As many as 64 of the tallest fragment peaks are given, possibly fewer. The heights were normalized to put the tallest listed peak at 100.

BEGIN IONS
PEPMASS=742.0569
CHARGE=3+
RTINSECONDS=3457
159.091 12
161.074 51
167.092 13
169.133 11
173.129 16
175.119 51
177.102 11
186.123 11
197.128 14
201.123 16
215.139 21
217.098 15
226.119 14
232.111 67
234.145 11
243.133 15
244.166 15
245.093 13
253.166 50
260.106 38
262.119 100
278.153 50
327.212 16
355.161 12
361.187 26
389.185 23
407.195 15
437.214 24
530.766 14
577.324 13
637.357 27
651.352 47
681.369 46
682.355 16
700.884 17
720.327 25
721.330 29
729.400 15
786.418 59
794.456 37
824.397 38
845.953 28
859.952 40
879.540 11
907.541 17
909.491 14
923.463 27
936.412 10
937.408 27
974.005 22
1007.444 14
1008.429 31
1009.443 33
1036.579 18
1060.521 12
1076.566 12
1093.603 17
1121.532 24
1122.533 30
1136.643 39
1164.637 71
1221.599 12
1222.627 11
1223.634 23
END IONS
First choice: [+57.0215]-LRPGAELLEGAHVGNFVEMK
ID confidence: very low, 25%
Alternative assignments: LRPGAE[+57.0215]LLEGAHVGNFVEMK [very low, 10%]
Same sequence; the site is what is uncertain.
Observed mass: 2223.149 Da
Ions assigned, taking the likeliest candidate: 226.119: int PGA, 278.153: y2, 327.212: b2, 355.161: int PGAE, 361.187: int NFV, 389.185: y3-H2O, 407.195: y3, 530.766: y9++, 651.352: b12++, 681.369: b6, 700.884: b13++, 729.400: b14++, 786.418: b15++, 794.456: b7, 824.397: y7, 859.952: b16++, 879.540: a8, 907.541: b8, 909.491: b17++, 923.463: y8, 974.005: b18++, 1036.579: b9, 1060.521: y9, 1076.566: b10-NH3, 1093.603: b10, 1136.643: a11, 1164.637: b11

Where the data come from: The specimen is from Escherichia coli. Proteolysis was carried out with trypsin. Data were collected with HCD fragmentation on Q Exactive.